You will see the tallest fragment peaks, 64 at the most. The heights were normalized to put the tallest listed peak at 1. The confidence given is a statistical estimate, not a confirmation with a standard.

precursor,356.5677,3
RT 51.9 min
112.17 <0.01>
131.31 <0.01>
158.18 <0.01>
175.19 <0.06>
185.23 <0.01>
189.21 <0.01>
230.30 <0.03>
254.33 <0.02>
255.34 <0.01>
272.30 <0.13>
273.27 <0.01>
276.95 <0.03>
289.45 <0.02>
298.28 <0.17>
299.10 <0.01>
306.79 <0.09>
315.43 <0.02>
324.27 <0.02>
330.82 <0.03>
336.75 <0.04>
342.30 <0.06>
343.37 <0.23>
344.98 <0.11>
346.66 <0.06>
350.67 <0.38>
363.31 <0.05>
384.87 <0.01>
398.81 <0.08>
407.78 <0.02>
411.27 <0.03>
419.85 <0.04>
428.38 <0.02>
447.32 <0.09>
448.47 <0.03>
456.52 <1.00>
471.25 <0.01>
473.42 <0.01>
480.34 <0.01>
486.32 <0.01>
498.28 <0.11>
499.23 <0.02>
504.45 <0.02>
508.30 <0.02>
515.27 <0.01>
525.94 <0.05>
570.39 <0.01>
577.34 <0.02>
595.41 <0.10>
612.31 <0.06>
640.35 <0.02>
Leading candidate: [+229.1629]-LLPSRPR (confidence 0.99)
Explained intensity: 69%; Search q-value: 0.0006; Protein's organism: Paratrimastix pyriformis; Observed mass: 1066.681 Da; Residues whose order the peaks leave open: P3-S4
Interpreted peaks: 456.52 b2, 350.67 precursor-H2O³⁺, 343.37 b1, 272.30 y2, 498.28 y4-NH3, 595.41 y5-NH3, 306.79 y5²⁺, 447.32 b6²⁺, 398.81 b5²⁺, 175.19 y1, 363.31 y6²⁺, 428.38 y3, 315.43 a1, 499.23 y4-NH3 isotope

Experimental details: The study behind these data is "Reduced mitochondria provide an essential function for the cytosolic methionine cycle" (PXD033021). The sample derives from Paratrimastix pyriformis. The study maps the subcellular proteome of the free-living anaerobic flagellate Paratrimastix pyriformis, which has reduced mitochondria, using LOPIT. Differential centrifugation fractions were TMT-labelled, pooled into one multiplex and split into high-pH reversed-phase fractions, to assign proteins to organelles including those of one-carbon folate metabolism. Proteins were cut into peptides with trypsin. Fragment spectra were generated by CID and measured on Orbitrap Fusion. MS2 resolution: low (0.5 m/z tolerance).